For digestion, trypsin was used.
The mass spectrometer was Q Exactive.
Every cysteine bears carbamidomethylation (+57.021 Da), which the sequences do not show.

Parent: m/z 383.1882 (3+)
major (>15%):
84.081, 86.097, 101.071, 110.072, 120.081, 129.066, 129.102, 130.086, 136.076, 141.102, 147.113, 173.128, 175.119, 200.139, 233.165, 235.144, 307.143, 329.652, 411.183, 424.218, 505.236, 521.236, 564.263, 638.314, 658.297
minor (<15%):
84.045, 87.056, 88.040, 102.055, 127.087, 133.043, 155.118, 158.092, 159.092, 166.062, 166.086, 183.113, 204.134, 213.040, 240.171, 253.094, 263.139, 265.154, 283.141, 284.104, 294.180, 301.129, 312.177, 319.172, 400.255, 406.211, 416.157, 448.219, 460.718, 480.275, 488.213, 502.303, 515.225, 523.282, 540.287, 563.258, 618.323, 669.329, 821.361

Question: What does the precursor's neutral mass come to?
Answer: By the relation M = (m/z − 1.00728) × 3, M is 1146.543 Da.

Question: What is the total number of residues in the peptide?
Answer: The peptide is 9 residues long.

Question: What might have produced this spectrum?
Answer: NIVYHDVCK (confidence 90%)

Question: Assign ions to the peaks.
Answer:
immonium K-NH3 84.081
immonium L/I 86.097
a1 87.056
immonium D 88.040
immonium H 110.072
y1-H2O 129.102
y1-NH3 130.086
immonium C(cam) 133.043
immonium Y 136.076
y1 147.113
a2 200.139
y2 307.143
y5^2 329.652
y3 406.211
y6^2 411.183
internal-YHD 416.157
y7^2 460.718
internal-VYHD 515.225
y4 521.236
y5 658.297
y6 821.361

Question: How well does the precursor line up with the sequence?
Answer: The error is -5.6 ppm, given a calculated m/z of 383.1903.

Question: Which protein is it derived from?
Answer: Glyoxylate reductase/hydroxypyruvate reductase (DPMN_168429, A0A9D4IZM8), residues 177 to 185.